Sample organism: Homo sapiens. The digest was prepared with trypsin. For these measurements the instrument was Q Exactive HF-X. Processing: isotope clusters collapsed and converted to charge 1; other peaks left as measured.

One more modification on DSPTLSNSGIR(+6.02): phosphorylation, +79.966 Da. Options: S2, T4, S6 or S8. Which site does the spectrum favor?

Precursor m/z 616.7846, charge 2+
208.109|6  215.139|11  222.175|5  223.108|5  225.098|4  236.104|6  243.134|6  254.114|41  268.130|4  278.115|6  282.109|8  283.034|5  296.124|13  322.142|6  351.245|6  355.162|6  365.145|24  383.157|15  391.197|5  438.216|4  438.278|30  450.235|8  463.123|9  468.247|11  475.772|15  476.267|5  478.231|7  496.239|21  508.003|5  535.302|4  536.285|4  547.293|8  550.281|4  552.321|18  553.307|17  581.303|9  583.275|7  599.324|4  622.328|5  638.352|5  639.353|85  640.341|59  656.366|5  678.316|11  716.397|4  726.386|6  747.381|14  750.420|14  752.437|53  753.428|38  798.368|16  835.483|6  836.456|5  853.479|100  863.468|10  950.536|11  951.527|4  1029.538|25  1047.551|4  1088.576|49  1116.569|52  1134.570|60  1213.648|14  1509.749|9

Compatible with y9(2+) at 475.772, y8 at 853.479 and y9 at 950.536: S2. Not compatible: T4. Evidence: y6 at 639.353, y7 at 752.437 and y8 at 853.479. Fits S2. Does not fit S6. Putting the modification on S2 matches y6 at 639.353, y7 at 752.437 and y8 at 853.479; putting it on S8 does not. The answer is S2, corresponding to DS(+79.97)PTLSNSGIR(+6.02).

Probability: 0.99
Peak identities:
y3	351.245
y4	438.278
y5	552.321
y6	639.353
y7	752.437
y8	853.479
y9	950.536
y9(2+)	475.772
b2	283.034
y6-17	622.328
y8-18	835.483
y8-17	836.456
b3-98	282.109
b4-98	383.157
b4-18	463.123
b5-98	496.239
b6-98	583.275